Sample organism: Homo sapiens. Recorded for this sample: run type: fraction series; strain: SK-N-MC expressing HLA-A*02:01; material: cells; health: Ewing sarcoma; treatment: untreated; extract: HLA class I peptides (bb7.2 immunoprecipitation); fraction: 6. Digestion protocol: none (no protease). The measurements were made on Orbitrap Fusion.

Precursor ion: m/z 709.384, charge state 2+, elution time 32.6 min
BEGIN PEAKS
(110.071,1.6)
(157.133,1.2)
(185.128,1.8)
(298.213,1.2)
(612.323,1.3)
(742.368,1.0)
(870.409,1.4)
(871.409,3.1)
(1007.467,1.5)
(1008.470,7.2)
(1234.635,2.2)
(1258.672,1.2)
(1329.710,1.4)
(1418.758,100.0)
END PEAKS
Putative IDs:
* ALLLHEEHSRAAA [90%]
Mods: none
Elemental formula: C61H100N20O19
Monoisotopic mass: 1416.7474 Da
Matched intensity: 8%
Protein: Collagen alpha-1(IV) chain (COL4A1, P02462)
Location: 15-27
Organism: Homo sapiens
Order taken from the database: A1-L2, H8-A13
What each peak is: imm. H at 110.07, a2 at 157.13, b2 at 185.13, b3 at 298.21, y6 at 612.32, y8 at 870.41, y9 at 1007.47